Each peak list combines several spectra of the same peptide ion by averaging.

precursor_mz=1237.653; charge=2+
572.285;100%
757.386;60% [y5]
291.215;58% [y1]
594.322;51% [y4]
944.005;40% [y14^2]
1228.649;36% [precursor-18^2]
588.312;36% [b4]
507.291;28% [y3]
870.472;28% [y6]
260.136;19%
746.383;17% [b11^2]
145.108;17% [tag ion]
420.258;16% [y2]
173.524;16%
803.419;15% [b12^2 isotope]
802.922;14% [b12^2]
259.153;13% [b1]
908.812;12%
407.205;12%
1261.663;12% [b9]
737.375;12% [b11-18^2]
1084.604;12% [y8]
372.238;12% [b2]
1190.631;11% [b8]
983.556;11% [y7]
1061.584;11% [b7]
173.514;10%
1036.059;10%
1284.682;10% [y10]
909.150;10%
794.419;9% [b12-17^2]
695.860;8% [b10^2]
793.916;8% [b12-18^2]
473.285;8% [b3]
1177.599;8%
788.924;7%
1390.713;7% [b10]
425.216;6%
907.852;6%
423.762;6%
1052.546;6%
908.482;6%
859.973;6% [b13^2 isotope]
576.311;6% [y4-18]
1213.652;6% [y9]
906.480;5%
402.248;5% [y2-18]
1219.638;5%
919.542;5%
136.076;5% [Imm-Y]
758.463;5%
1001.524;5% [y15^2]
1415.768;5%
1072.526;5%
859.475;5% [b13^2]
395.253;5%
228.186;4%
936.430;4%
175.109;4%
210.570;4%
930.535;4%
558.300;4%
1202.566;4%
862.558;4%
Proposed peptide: (itraq4)-NLTDSK(itraq4)NEAETLIYSSEK(itraq4) [firm, 99%]
PTMs: an iTRAQ 4-plex tag on the N-terminus, an iTRAQ 4-plex tag on K6 and an iTRAQ 4-plex tag on K18 | Theoretical neutral mass: 2473.2913 Da | Explained intensity: 66% | Residues the ladder does not order: S5-N7

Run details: The sample derives from Plasmodium falciparum. Fragmentation = HCD.